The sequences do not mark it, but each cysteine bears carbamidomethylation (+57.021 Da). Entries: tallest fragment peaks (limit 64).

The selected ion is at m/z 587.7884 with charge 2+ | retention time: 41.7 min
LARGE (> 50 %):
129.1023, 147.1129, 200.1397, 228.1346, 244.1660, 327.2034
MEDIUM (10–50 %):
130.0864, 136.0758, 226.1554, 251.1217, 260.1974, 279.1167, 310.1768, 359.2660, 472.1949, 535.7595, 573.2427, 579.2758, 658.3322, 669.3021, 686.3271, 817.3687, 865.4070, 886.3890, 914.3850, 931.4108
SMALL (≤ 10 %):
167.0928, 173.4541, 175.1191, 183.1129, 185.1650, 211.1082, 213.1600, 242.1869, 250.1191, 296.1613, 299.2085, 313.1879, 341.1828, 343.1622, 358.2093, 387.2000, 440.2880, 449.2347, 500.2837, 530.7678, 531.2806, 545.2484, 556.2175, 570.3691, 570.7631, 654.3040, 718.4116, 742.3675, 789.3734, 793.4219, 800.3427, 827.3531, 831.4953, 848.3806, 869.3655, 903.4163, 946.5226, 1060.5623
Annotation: 147.11 -> y1, 129.10 -> y1-H2O, 865.41 -> b7, 310.18 -> y2, 136.08 -> Y immonium, 130.09 -> y1-NH3, 579.28 -> precursor-NH3 2+, 848.38 -> b7-NH3, 387.20 -> b3, 500.28 -> b4
Candidate: RTEIYSDYK, probability 0.95
Mods: none; Molecular formula: C52H79N13O18; Mass error: -3.7 ppm; Bonds covered: 4 of 8; Protein match: DNA polymerase I (polA, D5RBN6); Location: 65-73; Protein's organism: Fusobacterium nucleatum; Measured neutral mass: 1173.562 Da
Probable second peptide in the scan: INDLSNKIEK, charge 2, m/z 587.33; its peaks: 228.13 -> b2, 343.16 -> b3, 718.41 -> y6, 831.50 -> y7, 946.52 -> y8, 1060.56 -> y9

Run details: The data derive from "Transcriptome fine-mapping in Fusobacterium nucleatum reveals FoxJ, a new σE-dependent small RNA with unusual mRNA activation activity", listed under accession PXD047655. Material from Fusobacterium nucleatum subsp. nucleatum ATCC 23726 was analysed. Protease: trypsin. Tandem mass spectra were obtained on Orbitrap Fusion by means of HCD fragmentation.